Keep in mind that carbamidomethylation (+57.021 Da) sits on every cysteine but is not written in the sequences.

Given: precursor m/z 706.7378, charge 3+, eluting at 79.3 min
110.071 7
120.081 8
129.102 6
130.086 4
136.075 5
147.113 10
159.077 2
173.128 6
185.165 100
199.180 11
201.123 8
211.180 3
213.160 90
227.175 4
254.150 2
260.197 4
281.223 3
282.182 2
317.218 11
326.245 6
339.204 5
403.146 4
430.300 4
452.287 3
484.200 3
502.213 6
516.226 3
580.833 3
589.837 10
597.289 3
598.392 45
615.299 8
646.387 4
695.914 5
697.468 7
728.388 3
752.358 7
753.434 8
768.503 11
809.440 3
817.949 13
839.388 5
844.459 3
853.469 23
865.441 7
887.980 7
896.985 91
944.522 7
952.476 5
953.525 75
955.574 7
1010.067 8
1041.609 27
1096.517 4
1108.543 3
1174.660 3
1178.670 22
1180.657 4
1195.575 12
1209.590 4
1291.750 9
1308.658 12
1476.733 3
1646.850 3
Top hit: VLISAEDVLHSWAVPALGIK
How sure: 99%
Modified residues: none
Formula: C99H160N24O27
Theoretical neutral mass: 2117.1885 Da
Precursor error: +1.5 ppm
Share of listed intensity explained: 83%
Bonds covered: 17 of 19
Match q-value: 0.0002
Precursor neutral mass: 2117.192 Da
Order not fixed by the main ion series: S11-W12, A13-V14
Annotated peaks:
a2: 185.165
y17++: 896.985
b2: 213.160
y18++: 953.525
y6: 598.392
y10: 1041.609
y16++: 853.469
y11: 1178.670
y15++: 817.949
y3: 317.218
int LI-CO: 199.180
y8: 768.503
y1: 147.113
y11++: 589.837
y12: 1291.750
y14++: 753.434
int IS: 201.123
y19++: 1010.067
y17-H2O++: 887.980
y18-H2O++: 944.522
imm(H): 110.071
y1-H2O: 129.102
b3: 326.245
int IS-CO: 173.128
int AVPA: 339.204
y13++: 695.914
int SAED: 403.146
y4: 430.300
int LI: 227.175
y2: 260.197
y1-NH3: 130.086
b7: 728.388
b15++: 809.440
int PALGI: 452.287
y11-H2O++: 580.833
y16-H2O++: 844.459
int SA: 159.077
int PAL: 282.182

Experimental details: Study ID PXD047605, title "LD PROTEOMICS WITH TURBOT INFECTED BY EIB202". Sample origin: Scophthalmus maximus. Proteins were subjected to digestion with trypsin. How were the spectra acquired? On Q Exactive HF, using HCD.